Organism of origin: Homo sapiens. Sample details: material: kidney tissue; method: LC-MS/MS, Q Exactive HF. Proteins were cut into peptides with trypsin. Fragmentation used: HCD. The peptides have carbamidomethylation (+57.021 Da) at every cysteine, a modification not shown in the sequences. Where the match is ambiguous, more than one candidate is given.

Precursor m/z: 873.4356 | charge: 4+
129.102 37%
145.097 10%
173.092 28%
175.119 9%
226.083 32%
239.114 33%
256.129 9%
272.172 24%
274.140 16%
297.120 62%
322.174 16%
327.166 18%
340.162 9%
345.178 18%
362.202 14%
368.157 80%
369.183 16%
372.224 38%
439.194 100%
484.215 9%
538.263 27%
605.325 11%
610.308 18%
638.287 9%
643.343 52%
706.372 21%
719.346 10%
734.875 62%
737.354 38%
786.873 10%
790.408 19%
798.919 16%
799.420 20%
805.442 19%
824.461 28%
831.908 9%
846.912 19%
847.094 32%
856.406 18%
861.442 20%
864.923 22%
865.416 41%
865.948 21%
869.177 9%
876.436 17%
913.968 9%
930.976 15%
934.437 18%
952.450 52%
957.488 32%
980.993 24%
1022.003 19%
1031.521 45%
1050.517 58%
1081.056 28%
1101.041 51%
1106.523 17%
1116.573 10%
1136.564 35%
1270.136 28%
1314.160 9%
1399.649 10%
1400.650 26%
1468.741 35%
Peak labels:
- y1 +R, 175.119
- y2 +P, 272.172
- y5 +PHH, 643.343
- y5(2+), 322.174
- y6 +F, 790.408
- y7 +A, 861.442
- y13, 1468.741
- y13(2+), 734.875
- y14(2+) +K, 798.919
- y16(2+) +TE, 913.968
- y17(2+) +S, 957.488
- y18(2+) +E, 1022.003
- y19(2+) +G, 1050.517
- y20(2+) +T, 1101.041
- y21(2+) +A, 1136.564
- y24(2+) +PGL, 1270.136
- y24(3+), 847.094
- b2 +TH, 239.114
- b3 +T, 340.162
- b5 +SG, 484.215
- b7 +PG, 638.287
- b8 +V, 737.354
- b8(2+), 369.183
- b9 +Q, 865.416
- b10 +S, 952.450
- b12 +PG, 1106.523
- b13(2+) +L, 610.308
- b8-H2O, 719.346
- b10-H2O, 934.437
- prec-NH3(4+), 869.177
- int. AT-CO, 145.097
- int. AT, 173.092
- y14(2+) isotope, 799.420
Call: THTSGPGVQSPGLATGESTEKPPQGEVAFPHHPR
How sure: firm, 99%
Other possibilities: none close
Mods: none
Formula: C151H232N46O50
Calculated monoisotopic mass: 3489.7025 Da
Cleavages seen: 21 of 33
Source protein: Zinc finger protein 446 (ZNF446, Q9NWS9)
Position in protein: 353-386
Protein's organism: Homo sapiens
Precursor neutral mass: 3489.713 Da
Order taken from the database: T1-H2, S4-G5, P6-G7, P11-G12, T19-E20, P22-V27, P30-H32